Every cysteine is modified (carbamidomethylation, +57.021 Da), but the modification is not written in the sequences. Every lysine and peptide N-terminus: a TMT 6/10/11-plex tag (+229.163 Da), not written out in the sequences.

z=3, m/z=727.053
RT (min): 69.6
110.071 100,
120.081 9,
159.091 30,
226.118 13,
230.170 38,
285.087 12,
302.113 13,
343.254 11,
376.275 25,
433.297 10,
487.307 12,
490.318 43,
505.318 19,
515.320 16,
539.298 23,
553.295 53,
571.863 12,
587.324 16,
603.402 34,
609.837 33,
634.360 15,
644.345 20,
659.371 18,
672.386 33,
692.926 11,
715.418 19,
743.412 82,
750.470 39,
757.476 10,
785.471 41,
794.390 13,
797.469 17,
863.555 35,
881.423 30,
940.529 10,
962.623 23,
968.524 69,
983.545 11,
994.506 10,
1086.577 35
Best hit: TGVAGGLWDVLSCEEK (high, 99%)
Elemental formula: C90[13C]8H157N21[15N]2O30S; Calculated monoisotopic mass: 2178.1397 Da; Matched intensity: 29%; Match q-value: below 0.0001; Protein's organism: Mus musculus; Measured neutral mass: 2178.137 Da; Stretches of unproven order: T1-V3, A4-G6, W8-D9
What each peak is:
| m/z | ion |
|---|---|
| 785.471 | b7 |
| 230.170 | intact tag |
| 1086.577 | b9 |
| 672.386 | b6 |
| 159.091 | Imm-W |
| 881.423 | y5 |
| 376.275 | y1 |
| 505.318 | y2 |
| 634.360 | y3 |
| 794.390 | y4 |
| 487.307 | b3 |
| 994.506 | y6 |
| 757.476 | a7 |

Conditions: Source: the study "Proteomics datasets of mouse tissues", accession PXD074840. The sample was obtained from Mus musculus. Digested with trypsin. Fragmentation: HCD; instrument: Orbitrap Exploris 240.